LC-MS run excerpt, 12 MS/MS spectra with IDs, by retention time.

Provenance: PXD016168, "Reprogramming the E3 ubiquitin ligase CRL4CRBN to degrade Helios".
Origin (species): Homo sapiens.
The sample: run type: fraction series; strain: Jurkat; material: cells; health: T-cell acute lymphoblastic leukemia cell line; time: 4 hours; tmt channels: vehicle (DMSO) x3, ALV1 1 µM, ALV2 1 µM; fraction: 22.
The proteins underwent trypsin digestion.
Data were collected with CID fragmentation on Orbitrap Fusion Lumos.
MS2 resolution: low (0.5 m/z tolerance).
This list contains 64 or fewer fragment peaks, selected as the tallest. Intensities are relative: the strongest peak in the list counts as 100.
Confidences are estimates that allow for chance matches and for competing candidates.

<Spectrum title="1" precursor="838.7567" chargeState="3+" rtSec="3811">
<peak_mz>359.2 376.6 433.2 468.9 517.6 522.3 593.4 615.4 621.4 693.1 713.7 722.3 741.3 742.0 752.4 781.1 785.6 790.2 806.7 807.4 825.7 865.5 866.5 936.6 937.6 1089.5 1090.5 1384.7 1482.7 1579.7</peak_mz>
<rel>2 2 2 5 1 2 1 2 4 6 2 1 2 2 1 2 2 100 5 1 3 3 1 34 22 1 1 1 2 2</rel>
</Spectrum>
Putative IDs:
#1 (tmt)-SGLQHLAPPPPTPGAPC(cam)SESER, probable, 90%
Calculated monoisotopic mass: 2513.2536 Da
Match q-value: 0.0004
From protein: Diacylglycerol kinase zeta (DGKZ, Q13574)
Location: 60-81
Protein's organism: Homo sapiens
Order not fixed by the main ion series: S1-Q4, H5-L6, P10-T12, P13-G14, A15-R22
Explained peaks: b7(2+) 468.9 | b4 615.4 | y13(2+) 693.1 | y15-H2O(2+) 781.1 | y15(2+) or b14(2+) 790.2 | y16(2+) 825.7 | b6 865.5 | b6 M+1 866.5 | b7 936.6 | b7 M+1 937.6 | y10 1089.5 | y13 1384.7 | b14 1579.7

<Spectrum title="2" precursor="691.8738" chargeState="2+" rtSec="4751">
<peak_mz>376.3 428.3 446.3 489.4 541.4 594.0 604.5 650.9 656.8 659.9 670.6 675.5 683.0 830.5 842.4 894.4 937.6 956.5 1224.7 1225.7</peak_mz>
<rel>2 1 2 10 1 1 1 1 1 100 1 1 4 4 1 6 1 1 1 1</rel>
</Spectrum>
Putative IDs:
#1 (tmt)-SEWM(ox)DLK(tmt), probable, 90%
Calculated monoisotopic mass: 1381.7317 Da
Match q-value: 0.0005
From protein: La-related protein 7 (LARP7, Q4G0J3)
Location: 382-388
Protein's organism: Homo sapiens
Order not fixed by the main ion series: S1-E2, W3-D5
Explained peaks: y1 376.3 | b2-H2O 428.3 | b2 446.3 | y2 489.4 | prec-H2O(2+) 683.0 | b5 894.4

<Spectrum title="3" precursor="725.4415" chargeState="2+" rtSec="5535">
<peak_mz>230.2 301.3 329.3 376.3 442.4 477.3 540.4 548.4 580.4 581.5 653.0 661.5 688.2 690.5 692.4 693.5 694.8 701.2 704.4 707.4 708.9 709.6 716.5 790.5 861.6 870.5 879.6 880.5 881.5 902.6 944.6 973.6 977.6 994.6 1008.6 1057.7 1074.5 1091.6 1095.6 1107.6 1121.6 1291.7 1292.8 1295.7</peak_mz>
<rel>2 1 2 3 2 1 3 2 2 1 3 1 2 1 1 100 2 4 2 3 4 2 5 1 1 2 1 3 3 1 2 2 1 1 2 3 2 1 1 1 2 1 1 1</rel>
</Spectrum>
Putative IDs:
#1 (tmt)-VIM(ox)AELATK(tmt), probable, 85%
Calculated monoisotopic mass: 1448.8678 Da
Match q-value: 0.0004
From protein: Nicotinamide/nicotinic acid mononucleotide adenylyltransferase 1 (NMNAT1, Q9HAN9)
Location: 67-75
Protein's organism: Homo sapiens
Order not fixed by the main ion series: V1-T8
Explained peaks: y1 376.3 | prec-H2O(2+) 716.5 | b8-NH3 1057.7 | b8 1074.5

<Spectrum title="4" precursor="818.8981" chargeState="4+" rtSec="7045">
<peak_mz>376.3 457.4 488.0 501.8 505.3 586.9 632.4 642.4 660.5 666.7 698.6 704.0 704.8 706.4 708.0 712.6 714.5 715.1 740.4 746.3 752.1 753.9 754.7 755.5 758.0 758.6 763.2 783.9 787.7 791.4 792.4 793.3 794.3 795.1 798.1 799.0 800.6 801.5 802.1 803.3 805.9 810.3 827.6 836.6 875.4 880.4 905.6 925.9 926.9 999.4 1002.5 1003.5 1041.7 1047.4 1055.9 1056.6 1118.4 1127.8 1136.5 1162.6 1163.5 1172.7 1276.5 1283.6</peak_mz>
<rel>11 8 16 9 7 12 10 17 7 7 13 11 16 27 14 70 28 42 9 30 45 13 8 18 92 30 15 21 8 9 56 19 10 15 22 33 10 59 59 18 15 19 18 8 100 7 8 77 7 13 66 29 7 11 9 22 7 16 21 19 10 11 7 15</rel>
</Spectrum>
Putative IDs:
#1 (tmt)-NQC(cam)C(cam)PIC(cam)NM(ox)TFSSPVVAQSHYLGK(tmt), secure, 99%
Calculated monoisotopic mass: 3271.5652 Da
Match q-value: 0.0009
From protein: Zinc finger protein 346 (ZNF346, Q9UL40)
Location: 133-156
Protein's organism: Homo sapiens
Order not fixed by the main ion series: N1-C3, P5-I6, P14-G23
Explained peaks: y1 376.3 | b3 632.4 | y16(3+) 666.7 | b9(2+) 712.6 | y11(2+) 714.5 | y12(2+) or y18(3+) 758.0 | b4 792.4 | b4 M+1 793.3 | y13(2+) 801.5 | b11(2+) 836.6 | y14(2+) 875.4 | y15(2+) 925.9 | y16(2+) 999.4 | b6 1002.5 | b6 M+1 1003.5 | y17(2+) 1055.9 | y18(2+) 1136.5 | b7 1162.6 | b7 M+1 1163.5 | b8 1276.5

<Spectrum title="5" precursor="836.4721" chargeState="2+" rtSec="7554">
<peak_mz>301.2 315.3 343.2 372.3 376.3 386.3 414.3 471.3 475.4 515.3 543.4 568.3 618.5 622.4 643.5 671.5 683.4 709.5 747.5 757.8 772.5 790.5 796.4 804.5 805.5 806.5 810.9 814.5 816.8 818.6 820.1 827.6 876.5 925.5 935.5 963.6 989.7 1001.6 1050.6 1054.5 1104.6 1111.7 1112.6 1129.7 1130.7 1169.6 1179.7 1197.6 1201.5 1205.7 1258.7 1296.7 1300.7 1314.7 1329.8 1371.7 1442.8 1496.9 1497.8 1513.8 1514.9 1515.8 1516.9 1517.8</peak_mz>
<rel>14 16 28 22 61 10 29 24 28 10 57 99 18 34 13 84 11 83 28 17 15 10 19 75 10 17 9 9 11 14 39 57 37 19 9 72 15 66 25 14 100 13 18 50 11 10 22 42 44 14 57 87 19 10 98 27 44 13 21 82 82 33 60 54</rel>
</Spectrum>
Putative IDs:
#1 (tmt)-LAEQYESFVK(tmt), secure, 99%
Calculated monoisotopic mass: 1670.9285 Da
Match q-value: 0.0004
From protein: Akirin-1 (AKIRIN1, Q9H9L7)
Location: 164-173
Protein's organism: Homo sapiens
Order not fixed by the main ion series: Y5-E6
Explained peaks: a1 315.3 | b1 343.2 | y1 376.3 | a2 386.3 | b2 414.3 | y2 475.4 | a3 515.3 | b3 543.4 | y3 622.4 | a4 643.5 | b4 671.5 | y4 709.5 | a5 806.5 | prec-H2O(2+) 827.6 | b6 963.6 | y6 1001.6 | b7 1050.6 | y7-H2O 1111.7 | y7-NH3 1112.6 | y7 1129.7 | y7 M+1 1130.7 | a8 1169.6 | b8-H2O 1179.7 | b8 1197.6 | y8 1258.7 | b9 1296.7 | y9 1329.8

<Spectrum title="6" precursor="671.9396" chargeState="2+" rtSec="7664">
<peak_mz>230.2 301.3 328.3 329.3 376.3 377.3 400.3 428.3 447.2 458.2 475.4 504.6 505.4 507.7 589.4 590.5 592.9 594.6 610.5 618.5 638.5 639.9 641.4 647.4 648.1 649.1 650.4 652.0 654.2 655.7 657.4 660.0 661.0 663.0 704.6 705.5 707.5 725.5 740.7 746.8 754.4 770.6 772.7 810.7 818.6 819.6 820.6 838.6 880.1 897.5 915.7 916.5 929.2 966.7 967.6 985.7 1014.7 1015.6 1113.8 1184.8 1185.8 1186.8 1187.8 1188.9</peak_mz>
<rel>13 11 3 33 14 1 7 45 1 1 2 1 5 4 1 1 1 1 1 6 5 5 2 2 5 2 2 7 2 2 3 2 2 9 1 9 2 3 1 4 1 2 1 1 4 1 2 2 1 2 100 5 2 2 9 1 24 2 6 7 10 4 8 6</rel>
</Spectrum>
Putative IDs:
#1 (tmt)-VVPLSLEK(tmt), secure, 99%
Calculated monoisotopic mass: 1341.8637 Da
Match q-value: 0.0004
From protein: G protein-regulated inducer of neurite outgrowth 1 (GPRIN1, Q7Z2K8)
Location: 710-717
Protein's organism: Homo sapiens
Order not fixed by the main ion series: none
Explained peaks: a1 301.3 | b1 329.3 | y1 376.3 | y1 M+1 377.3 | a2 400.3 | b2 428.3 | y2 505.4 | y3 618.5 | b4 638.5 | prec-H2O(2+) 663.0 | y4 705.5 | b5 725.5 | y5 818.6 | y5 M+1 819.6 | b6 838.6 | y6-H2O 897.5 | y6 915.7 | y6 M+1 916.5 | b7 967.6 | y7 1014.7 | y7 M+1 1015.6

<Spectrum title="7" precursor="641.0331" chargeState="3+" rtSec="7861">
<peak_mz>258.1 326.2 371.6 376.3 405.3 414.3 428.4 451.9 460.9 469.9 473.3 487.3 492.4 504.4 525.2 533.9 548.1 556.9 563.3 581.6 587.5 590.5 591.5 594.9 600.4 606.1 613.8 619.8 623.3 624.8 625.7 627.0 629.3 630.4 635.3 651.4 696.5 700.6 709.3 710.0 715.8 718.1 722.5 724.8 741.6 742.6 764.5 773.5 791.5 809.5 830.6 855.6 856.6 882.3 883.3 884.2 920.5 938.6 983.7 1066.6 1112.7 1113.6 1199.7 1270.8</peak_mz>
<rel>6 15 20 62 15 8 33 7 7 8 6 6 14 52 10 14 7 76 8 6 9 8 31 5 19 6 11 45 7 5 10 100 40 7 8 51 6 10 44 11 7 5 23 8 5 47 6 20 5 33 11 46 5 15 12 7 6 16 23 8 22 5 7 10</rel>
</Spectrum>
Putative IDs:
#1 (tmt)-AISQILQESAM(ox)QK(tmt), secure, 99%
Calculated monoisotopic mass: 1920.0756 Da
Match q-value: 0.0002
From protein: E3 ubiquitin-protein ligase LRSAM1 (LRSAM1, Q6UWE0)
Location: 442-454
Protein's organism: Homo sapiens
Order not fixed by the main ion series: A1-I2, S3-Q4
Explained peaks: y3(2+) 326.2 | y1 376.3 | y5(2+) 405.3 | b2 414.3 | b6(2+) 428.4 | y6-H2O(2+) 460.9 | y6(2+) 469.9 | a3 473.3 | y2-NH3 487.3 | b7(2+) 492.4 | y2 504.4 | y7(2+) 533.9 | b8(2+) 556.9 | y8-H2O(2+) 581.6 | y8(2+) 590.5 | b9-H2O(2+) 591.5 | b9(2+) 600.4 | b10-H2O(2+) 627.0 | b4 629.3 | b4 M+1 630.4 | prec-H2O(3+) 635.3 | y3 651.4 | b11-H2O(2+) 700.6 | b11(2+) 709.3 | y4 722.5 | b5 742.6 | b12-H2O(2+) 764.5 | b12(2+) 773.5 | y5-H2O 791.5 | y5 809.5 | b6 855.6 | b6 M+1 856.6 | y6-H2O 920.5 | y6 938.6 | b7 983.7 | y7 1066.6 | b8 1112.7 | b8 M+1 1113.6 | b9 1199.7 | b10 1270.8

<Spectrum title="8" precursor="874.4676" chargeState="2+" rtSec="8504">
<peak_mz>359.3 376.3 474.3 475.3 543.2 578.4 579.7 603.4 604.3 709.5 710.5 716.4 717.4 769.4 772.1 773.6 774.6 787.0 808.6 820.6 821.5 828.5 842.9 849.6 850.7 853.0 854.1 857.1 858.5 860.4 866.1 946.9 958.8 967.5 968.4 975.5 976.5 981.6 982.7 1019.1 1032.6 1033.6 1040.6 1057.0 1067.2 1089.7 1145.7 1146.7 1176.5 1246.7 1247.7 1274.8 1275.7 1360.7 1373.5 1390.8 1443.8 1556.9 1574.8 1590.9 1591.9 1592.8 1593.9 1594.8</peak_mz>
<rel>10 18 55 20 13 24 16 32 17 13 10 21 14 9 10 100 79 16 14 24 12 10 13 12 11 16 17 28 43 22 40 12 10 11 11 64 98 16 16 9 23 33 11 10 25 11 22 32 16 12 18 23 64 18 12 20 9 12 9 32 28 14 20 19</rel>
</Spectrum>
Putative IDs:
#1 (tmt)-EDELGSDISALTLR, secure, 99%
Calculated monoisotopic mass: 1746.9202 Da
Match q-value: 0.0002
From protein: A-kinase anchor protein 9 (AKAP9, Q99996)
Location: 2594-2607
Protein's organism: Homo sapiens
Order not fixed by the main ion series: G5-S6, I8-A10, L11-R14
Explained peaks: b1 359.3 | b2 474.3 | b2 M+1 475.3 | b3 603.4 | b4 716.4 | y7 773.6 | b6 860.4 | b7 or y9 975.5 | y10 1032.6 | y11 1145.7 | b10 1246.7 | y12 1274.8

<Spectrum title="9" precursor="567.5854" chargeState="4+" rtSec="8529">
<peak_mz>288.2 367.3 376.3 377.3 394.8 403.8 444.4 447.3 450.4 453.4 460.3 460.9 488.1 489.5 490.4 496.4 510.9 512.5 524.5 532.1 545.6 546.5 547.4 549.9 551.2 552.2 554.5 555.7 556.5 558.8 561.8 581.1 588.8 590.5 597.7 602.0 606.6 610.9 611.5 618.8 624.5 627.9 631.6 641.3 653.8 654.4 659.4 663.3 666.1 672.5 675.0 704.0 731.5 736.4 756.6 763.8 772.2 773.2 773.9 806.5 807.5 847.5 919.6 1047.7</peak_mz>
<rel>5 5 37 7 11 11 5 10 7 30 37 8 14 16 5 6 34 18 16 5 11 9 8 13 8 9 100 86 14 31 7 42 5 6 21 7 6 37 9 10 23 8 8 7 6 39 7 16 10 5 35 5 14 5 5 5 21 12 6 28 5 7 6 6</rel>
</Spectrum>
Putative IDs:
#1 (tmt)-LSQTFLQLSDGDK(tmt)K(tmt), secure, 99%
Calculated monoisotopic mass: 2266.3141 Da
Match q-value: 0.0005
From protein: Dedicator of cytokinesis protein 2 (DOCK2, Q92608)
Location: 1783-1796
Protein's organism: Homo sapiens
Order not fixed by the main ion series: L1-T4, G11-D12
Explained peaks: y2(2+) 367.3 | y1 376.3 | y1 M+1 377.3 | b5(2+) 403.8 | y4(2+) 453.4 | y9(3+) 488.1 | y5(2+) 510.9 | b7(2+) 524.5 | y6(2+) 554.5 | b8(2+) 581.1 | y7(2+) 610.9 | b9(2+) 624.5 | b4 659.4 | y8-H2O(2+) 666.1 | y8(2+) 675.0 | y9(2+) 731.5 | b5 806.5 | b5 M+1 807.5 | b7 1047.7

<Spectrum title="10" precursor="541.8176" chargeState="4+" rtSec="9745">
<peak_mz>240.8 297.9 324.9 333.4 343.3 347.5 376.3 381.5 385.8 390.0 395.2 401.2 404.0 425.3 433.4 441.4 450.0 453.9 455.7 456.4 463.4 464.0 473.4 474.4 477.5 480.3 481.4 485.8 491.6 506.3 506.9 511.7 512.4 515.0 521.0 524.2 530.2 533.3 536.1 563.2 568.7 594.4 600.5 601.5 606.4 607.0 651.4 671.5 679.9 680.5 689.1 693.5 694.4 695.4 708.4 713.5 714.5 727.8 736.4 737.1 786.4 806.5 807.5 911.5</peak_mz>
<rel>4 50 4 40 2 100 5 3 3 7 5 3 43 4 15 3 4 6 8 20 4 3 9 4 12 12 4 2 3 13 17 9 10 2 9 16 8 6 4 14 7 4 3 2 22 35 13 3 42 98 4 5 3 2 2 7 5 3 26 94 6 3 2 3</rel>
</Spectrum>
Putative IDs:
#1 (tmt)-LHNVLFSILQC(cam)HPK(tmt), secure, 99%
Calculated monoisotopic mass: 2163.2392 Da
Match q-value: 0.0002
From protein: Unhealthy ribosome biogenesis protein 2 homolog (URB2, Q14146)
Location: 1370-1383
Protein's organism: Homo sapiens
Order not fixed by the main ion series: L9-H12
Explained peaks: b3(2+) 297.9 | b1 343.3 | b4(2+) 347.5 | y1 376.3 | b5(2+) 404.0 | y2-NH3 456.4 | y2 473.4 | y2 M+1 474.4 | b6(2+) 477.5 | b2 480.3 | b2 M+1 481.4 | y6(2+) 506.3 | b7-H2O(2+) 511.7 | b7(2+) 521.0 | y7(2+) 563.2 | b3 594.4 | y8(2+) 606.4 | y9(2+) 679.9 | b4 693.5 | y10(2+) 736.4 | b5 806.5 | y13(2+) 911.5

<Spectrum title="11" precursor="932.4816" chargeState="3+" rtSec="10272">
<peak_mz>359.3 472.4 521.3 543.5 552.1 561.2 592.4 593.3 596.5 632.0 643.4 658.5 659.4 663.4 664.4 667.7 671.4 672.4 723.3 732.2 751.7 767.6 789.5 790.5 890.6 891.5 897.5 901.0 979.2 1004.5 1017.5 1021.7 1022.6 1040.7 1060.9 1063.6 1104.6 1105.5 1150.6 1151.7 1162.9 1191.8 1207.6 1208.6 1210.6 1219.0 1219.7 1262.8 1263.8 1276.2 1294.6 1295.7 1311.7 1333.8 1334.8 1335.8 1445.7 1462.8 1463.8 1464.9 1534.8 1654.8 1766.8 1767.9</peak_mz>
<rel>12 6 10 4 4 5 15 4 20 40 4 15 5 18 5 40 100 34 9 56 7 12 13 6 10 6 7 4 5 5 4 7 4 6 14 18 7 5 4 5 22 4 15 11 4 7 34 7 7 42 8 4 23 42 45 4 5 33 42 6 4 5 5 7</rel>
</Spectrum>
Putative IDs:
#1 (tmt)-SGTPVPPPSAAAAPASGEMTMDALLAR, secure, 99%
Calculated monoisotopic mass: 2794.4196 Da
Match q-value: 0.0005
From protein: Ankyrin repeat and LEM domain-containing protein 2 (ANKLE2, Q86XL3)
Location: 45-71
Protein's organism: Homo sapiens
Order not fixed by the main ion series: S1-V5, P6-A11, P14-A15, E18-M19, L25-R27
Explained peaks: y3 359.3 | y4 472.4 | y5 543.5 | b11(2+) 596.5 | b12(2+) 632.0 | y6 658.5 | y6 M+1 659.4 | b13(2+) 667.7 | b5 671.4 | b5 M+1 672.4 | y14-H2O(2+) or y14-NH3(2+) 723.3 | y14(2+) 732.2 | b15(2+) 751.7 | y15(2+) 767.6 | y7 789.5 | y7 M+1 790.5 | y8 890.6 | y8 M+1 891.5 | b21-H2O(2+) or b21-NH3(2+) 1060.9 | y10 1150.6 | b23(2+) 1162.9 | b11 1191.8 | y11 1207.6 | y11 M+1 1208.6 | b12 1262.8 | b12 M+1 1263.8 | y12 1294.6 | y12 M+1 1295.7 | b13 1333.8 | y14-NH3 1445.7 | y14 1462.8

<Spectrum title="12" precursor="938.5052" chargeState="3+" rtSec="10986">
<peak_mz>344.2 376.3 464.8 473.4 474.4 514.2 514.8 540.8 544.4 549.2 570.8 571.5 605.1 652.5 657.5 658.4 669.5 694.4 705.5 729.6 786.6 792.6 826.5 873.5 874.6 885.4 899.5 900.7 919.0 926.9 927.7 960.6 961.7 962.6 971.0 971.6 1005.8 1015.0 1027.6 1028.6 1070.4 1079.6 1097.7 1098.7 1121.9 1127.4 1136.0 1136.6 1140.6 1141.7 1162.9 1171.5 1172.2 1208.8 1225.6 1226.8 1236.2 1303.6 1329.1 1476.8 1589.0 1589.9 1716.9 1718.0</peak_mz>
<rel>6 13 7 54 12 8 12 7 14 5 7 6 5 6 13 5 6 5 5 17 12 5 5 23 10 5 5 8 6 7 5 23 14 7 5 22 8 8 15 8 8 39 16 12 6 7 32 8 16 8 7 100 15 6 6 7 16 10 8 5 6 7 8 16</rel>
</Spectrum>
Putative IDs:
#1 (tmt)-NPNNMQVLYTALQHSSELAPK(tmt), secure, 99%
Calculated monoisotopic mass: 2812.4947 Da
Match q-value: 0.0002
From protein: Integrator complex subunit 1 (INTS1, Q8N201)
Location: 455-475
Protein's organism: Homo sapiens
Order not fixed by the main ion series: P2-N4, M5-V7, A11-L12
Explained peaks: b1 344.2 | y1 376.3 | y2 473.4 | y2 M+1 474.4 | y3 544.4 | y4 657.5 | y4 M+1 658.4 | b4 669.5 | y11(2+) 705.5 | b11-H2O(2+) 729.6 | y5 786.6 | y6 873.5 | y6 M+1 874.6 | y7 960.6 | y7 M+1 961.7 | b15(2+) 971.0 | b16-H2O(2+) 1005.8 | b7 1027.6 | b7 M+1 1028.6 | y8 1097.7 | y8 M+1 1098.7 | b18(2+) 1136.0 | b8 1140.6 | b8 M+1 1141.7 | b19(2+) 1171.5 | y9 1225.6 | y20-H2O(2+) 1226.8 | b9 1303.6 | b12 1589.0 | b12 M+1 1589.9 | b13 1716.9